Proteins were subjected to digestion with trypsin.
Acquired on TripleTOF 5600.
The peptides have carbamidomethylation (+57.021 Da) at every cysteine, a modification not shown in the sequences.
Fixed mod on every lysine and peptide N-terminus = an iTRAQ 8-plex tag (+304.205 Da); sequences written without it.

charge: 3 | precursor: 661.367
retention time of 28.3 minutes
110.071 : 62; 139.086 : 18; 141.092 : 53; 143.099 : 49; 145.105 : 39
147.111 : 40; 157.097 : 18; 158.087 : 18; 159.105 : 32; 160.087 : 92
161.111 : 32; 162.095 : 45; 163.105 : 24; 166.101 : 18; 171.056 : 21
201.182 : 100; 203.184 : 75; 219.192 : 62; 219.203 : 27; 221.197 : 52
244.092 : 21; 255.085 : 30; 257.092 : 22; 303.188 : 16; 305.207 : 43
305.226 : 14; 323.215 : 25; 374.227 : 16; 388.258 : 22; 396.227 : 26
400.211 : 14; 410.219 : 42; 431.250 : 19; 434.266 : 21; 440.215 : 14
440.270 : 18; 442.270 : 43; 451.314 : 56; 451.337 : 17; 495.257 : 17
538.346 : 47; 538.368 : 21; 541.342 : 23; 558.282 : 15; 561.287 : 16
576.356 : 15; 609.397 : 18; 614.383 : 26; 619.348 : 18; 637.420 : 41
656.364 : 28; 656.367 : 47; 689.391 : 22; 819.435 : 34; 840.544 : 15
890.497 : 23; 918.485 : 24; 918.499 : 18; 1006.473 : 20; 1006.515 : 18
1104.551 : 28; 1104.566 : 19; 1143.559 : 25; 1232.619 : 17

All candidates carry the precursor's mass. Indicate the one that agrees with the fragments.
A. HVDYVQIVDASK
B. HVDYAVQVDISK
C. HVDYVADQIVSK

Candidate C. b and y ions matched in the spectrum: 9 for A, 7 for B and 11 for C.

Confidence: fairly confident
Assignments:
mz,ion
110.071,H immonium
410.219,b4++
442.270,b1
451.314,y1
538.346,y2
541.342,b2
637.420,y3
656.367,b3
819.435,b4
918.499,b5
1104.566,b7
1232.619,b8